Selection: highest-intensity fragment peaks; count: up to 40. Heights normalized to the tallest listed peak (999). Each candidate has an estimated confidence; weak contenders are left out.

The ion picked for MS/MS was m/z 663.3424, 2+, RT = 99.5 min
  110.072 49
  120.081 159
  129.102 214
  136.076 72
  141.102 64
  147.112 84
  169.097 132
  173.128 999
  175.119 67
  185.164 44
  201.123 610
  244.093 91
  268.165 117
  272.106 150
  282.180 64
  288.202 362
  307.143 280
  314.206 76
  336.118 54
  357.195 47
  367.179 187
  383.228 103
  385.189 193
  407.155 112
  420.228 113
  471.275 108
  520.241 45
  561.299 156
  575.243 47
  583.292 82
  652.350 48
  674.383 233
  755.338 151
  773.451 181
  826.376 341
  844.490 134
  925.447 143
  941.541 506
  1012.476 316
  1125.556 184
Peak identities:
ion	m/z
y1 +K	147.112
y2 +C(cam)	307.143
y3 +L	420.228
y4 +Y	583.292
y5 +D(cam)	755.338
y6 +A	826.376
y7 +V	925.447
y8 +S	1012.476
y9 +L	1125.556
b2 +SI	201.123
b3 +L	314.206
y1-H2O	129.102
b4-H2O	383.228
a2	173.128
int(AD(cam))	244.093
int(D(cam)Y)	336.118
int(AD(cam)Y)	407.155
int(AD(cam)YL)	520.241
Imm-Y	136.076
Assignment: SILSVAD(cam)YLC(cam)K - very likely
Modified residues: carbamidomethylation on D7 and carbamidomethylation on C10
Formula: C58H96N14O19S
Theoretical neutral mass: 1324.6697 Da
Precursor error: +0.4 ppm
Share of listed intensity explained: 57%
Bonds covered: 9 of 10
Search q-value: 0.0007
Residues the ladder does not order: S1-I2

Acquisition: This one is from Tenebrio molitor. Experimental condition: material: ovary; time: 1 days post-eclosion. Protease for the digest: trypsin. For these measurements the instrument was Q Exactive HF and fragmentation was done by HCD.